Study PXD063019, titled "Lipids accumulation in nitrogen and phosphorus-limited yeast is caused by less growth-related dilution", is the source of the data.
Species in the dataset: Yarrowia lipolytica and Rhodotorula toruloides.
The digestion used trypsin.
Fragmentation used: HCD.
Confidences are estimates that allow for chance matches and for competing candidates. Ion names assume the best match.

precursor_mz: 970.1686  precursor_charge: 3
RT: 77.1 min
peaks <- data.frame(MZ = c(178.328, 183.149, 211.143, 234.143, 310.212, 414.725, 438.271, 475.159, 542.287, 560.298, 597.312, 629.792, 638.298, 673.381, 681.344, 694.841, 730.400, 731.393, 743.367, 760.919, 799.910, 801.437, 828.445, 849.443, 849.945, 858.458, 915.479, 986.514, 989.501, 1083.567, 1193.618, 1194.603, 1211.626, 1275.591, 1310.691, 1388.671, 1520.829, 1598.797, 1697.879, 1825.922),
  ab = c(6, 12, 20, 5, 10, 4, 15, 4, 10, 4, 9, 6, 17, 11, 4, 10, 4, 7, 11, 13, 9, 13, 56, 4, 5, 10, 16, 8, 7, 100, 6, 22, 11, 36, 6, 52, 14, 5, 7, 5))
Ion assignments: 234.14 y(2) +SK, 731.39 y(7), 828.45 y(8) +P, 414.73 y(8) 2+, 915.48 y(9) +S, 986.51 y(10) +A, 1083.57 y(11) +P, 542.29 y(11) 2+, 1211.63 y(12) +Q, 1310.69 y(13) +V, 1520.83 y(15) +PL, 760.92 y(15) 2+, 560.30 b(6), 673.38 b(7) +L, 730.40 b(8) +G, 801.44 b(9) +A, 858.46 b(10) +G, 989.50 b(11) +M, 1275.59 b(14) +GND, 638.30 b(14) 2+, 1388.67 b(15) +L, 694.84 b(15) 2+, 743.37 b(16) 2+ +P, 1598.80 b(17) +L, 799.91 b(17) 2+, 1697.88 b(18) +V, 849.44 b(18) 2+, 1825.92 b(19) +Q, 1193.62 y(12)-H2O, 1194.60 y(12)-NH3, 597.31 y(12)-H2O 2+, 183.15 LP-CO internal, 211.14 LP internal, 310.21 PLV internal, 438.27 PLVQ internal, 849.95 b(18) 2+ isotope
Plausible peptides:
* RAGGAFLGAGMGNDLPLVQPASPPTGLESK 0.99
PTMs: none; Formula: C127H206N36O40S; Precursor error: -2.5 ppm; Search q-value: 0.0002; Neutral mass: 2907.484 Da; Order not shown by the fragments: R1-F6, G12-D14, P24-E28, S29-K30